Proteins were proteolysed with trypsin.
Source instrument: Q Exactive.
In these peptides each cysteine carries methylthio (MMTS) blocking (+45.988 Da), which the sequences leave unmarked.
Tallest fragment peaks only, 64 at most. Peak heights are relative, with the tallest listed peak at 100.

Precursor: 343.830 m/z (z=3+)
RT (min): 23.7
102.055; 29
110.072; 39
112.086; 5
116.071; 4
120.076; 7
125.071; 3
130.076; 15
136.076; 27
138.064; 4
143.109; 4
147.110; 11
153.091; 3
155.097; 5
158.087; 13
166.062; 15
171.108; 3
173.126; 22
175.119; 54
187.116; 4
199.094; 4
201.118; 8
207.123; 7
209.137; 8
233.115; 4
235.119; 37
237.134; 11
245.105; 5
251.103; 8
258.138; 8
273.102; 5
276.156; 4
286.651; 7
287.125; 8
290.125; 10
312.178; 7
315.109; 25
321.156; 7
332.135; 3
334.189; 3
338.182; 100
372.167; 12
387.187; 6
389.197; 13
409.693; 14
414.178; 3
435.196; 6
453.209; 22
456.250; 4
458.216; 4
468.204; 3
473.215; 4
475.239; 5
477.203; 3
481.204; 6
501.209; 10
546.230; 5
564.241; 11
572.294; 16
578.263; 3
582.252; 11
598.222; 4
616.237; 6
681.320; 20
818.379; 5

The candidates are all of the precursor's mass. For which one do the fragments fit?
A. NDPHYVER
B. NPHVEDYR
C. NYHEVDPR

(B)

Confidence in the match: 99%
Peak labels:
y2	338.18
y1	175.12
immonium H	110.07
int. PH	235.12
immonium E	102.06
immonium Y	136.08
y3	453.21
y5	681.32
y6++	409.69
y4	582.25
y4-H2O	564.24
int. HV	237.13
y2-NH3	321.16
int. PH-CO	207.12
int. HVED	481.20
y3-H2O	435.20
y6	818.38
immonium R-NH3	112.09
y7++	458.22
b3-NH3	332.14
int. PHV	334.19